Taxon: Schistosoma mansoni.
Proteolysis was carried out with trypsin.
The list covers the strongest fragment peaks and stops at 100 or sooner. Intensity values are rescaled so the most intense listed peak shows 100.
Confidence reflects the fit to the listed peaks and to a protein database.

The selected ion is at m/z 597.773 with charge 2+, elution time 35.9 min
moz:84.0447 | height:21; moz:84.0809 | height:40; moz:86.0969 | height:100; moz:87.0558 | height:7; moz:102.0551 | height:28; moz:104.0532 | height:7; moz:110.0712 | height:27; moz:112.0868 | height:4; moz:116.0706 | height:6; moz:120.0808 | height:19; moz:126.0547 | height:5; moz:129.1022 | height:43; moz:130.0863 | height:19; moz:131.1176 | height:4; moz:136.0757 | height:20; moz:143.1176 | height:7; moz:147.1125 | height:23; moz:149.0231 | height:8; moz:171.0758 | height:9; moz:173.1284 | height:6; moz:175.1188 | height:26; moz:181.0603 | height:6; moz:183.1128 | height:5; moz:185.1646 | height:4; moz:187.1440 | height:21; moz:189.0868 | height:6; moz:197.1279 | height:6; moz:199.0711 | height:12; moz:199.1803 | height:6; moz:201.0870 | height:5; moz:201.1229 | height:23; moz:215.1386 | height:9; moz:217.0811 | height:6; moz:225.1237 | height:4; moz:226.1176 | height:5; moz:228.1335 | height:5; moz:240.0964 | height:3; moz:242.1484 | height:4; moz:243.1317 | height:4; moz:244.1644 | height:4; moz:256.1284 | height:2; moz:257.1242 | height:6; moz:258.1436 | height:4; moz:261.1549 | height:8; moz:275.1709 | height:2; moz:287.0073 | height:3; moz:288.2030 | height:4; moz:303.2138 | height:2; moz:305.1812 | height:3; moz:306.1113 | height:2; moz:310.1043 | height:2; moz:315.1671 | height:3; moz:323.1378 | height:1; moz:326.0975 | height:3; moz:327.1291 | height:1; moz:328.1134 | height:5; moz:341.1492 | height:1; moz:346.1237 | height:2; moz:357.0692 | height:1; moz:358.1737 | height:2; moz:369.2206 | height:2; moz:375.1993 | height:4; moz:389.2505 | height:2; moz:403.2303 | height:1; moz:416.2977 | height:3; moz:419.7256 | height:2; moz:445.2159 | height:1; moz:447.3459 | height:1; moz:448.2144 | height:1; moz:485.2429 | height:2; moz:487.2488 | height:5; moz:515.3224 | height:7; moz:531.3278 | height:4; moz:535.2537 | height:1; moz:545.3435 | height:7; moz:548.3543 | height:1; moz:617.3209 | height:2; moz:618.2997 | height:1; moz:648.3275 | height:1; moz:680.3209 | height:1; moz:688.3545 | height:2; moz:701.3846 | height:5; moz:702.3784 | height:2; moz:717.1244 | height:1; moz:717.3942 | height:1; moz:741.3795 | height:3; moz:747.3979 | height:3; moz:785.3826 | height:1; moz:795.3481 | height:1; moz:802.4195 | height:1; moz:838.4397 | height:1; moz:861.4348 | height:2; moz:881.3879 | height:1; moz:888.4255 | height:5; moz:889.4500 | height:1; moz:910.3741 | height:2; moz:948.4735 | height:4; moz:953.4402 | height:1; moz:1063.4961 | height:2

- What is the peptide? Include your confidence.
  MDSNSDGVLTR (85%); other (15%)

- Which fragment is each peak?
  86.0969 [L/I immonium], 175.1188 [y1], 87.0558 [N immonium], 104.0532 [M immonium], 545.3435 [y5], 112.0868 [R-NH3 immonium], 948.4735 [y9], 747.3979 [y7], 389.2505 [y3], 1063.4961 [y10], 861.4348 [y8], 306.1113 [a3]

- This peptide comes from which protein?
  Putative neuronal calcium sensor (A0A3Q0KH73), residues 157 to 167.

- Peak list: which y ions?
  y1, y3, y5, y7, y8, y9 and y10.